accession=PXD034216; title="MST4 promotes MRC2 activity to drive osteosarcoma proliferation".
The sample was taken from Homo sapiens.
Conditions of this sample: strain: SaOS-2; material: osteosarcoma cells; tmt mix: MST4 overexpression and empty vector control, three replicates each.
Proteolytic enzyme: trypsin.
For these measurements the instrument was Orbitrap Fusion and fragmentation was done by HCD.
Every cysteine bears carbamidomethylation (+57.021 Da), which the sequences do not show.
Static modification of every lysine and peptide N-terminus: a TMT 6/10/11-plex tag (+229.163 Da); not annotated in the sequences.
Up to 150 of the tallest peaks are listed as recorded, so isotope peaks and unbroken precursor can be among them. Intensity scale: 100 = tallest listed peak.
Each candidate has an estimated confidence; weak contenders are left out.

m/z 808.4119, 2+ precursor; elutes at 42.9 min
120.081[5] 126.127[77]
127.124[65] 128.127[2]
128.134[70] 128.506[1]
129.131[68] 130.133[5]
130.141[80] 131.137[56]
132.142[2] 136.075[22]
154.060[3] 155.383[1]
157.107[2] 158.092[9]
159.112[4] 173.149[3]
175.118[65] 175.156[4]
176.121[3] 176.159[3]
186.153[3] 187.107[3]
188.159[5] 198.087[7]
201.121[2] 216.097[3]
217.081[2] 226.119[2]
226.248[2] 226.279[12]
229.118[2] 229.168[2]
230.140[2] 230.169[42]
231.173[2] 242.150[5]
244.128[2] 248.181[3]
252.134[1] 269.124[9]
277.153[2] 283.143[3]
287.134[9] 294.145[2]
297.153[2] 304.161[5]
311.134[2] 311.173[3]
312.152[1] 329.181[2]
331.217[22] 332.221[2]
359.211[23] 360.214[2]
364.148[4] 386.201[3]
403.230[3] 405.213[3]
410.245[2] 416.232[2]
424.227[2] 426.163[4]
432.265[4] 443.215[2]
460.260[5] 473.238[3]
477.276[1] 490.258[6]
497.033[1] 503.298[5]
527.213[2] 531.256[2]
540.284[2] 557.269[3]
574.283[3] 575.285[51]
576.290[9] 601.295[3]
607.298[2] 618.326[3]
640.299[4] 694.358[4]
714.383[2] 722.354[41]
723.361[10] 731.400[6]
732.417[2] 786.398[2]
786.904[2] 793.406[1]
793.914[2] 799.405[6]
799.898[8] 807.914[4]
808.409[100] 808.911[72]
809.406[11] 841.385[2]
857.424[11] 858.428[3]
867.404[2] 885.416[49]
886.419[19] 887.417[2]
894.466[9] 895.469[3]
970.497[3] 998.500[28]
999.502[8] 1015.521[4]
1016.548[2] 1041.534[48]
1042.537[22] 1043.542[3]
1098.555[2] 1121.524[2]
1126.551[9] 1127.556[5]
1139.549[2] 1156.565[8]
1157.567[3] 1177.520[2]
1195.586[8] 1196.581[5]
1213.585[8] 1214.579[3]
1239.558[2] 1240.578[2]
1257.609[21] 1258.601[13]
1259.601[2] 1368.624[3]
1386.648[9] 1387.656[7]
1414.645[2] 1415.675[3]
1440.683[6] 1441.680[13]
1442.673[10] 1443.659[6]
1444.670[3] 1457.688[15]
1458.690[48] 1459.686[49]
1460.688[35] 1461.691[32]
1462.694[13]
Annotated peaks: 175.118 (y1 +R); 304.161 (y2 +E); 403.230 (y3 +V); 490.258 (y4 +S); 731.400 (y6 +LQ); 894.466 (y7 +Y); 1041.534 (y8 +F); 1156.565 (y9 +D); 1257.609 (y10 +T); 359.211 (b1 +E); 460.260 (b2 +T); 575.285 (b3 +D); 722.354 (b4 +F); 885.416 (b5 +Y); 998.500 (b6 +L); 1126.551 (b7 +Q); 1213.585 (b8 +S); 157.107 (y1-H2O); 158.092 (y1-NH3); 287.134 (y2-NH3); 386.201 (y3-NH3); 473.238 (y4-NH3); 601.295 (y5-NH3); 714.383 (y6-NH3); 1240.578 (y10-NH3); 867.404 (b5-H2O); 1195.586 (b8-H2O); 331.217 (a1); 432.265 (a2); 694.358 (a4); 857.424 (a5); 799.405 (parent-H2O++); 799.898 (parent-NH3++); 808.409 (parent++); 159.112 (internal SV-CO); 187.107 (internal SV); 198.087 (internal QS-H2O); 201.121 (internal VE-CO); 216.097 (internal QS); 217.081 (internal TD); 229.118 (internal VE); 242.150 (internal LQ); 277.153 (internal YL); 311.173 (internal LQS-H2O); 329.181 (internal LQS); 364.148 (internal TDF); 405.213 (internal YLQ); 426.163 (internal DFY); 527.213 (internal TDFY); 120.081 (imm. F); 136.075 (imm. Y); 230.169 (tag ion); 126.127 (tag reporter); 127.124 (tag reporter); 128.127 (tag reporter); 128.134 (tag reporter); 129.131 (tag reporter); 130.133 (tag reporter); 130.141 (tag reporter); 131.137 (tag reporter); 132.142 (tag reporter isotope); 176.121 (y1 isotope); 231.173 (tag ion isotope); 332.221 (a1 isotope); 360.214 (b1 isotope); 576.290 (b3 isotope); 723.361 (b4 isotope); 808.911 (parent++ isotope); 809.406 (parent++ 2nd isotope); 858.428 (a5 isotope); 886.419 (b5 isotope); 887.417 (b5 2nd isotope); 895.469 (y7 isotope); 999.502 (b6 isotope); 1042.537 (y8 isotope); 1043.542 (y8 2nd isotope); 1127.556 (b7 isotope); 1157.567 (y9 isotope); 1196.581 (b8-H2O isotope); 1214.579 (b8 isotope); 1258.601 (y10 isotope); 1259.601 (y10 2nd isotope)
Peptide candidates:
* ETDFYLQSVER (99%)
Elemental formula: C69[13C]4H111N16[15N]O24 | Cleavages seen: 10 of 10 | From protein: Activator of basal transcription 1 (ABT1, Q9ULW3) | Protein positions: 181-191 | Organism: Homo sapiens | Precursor neutral mass: 1614.809 Da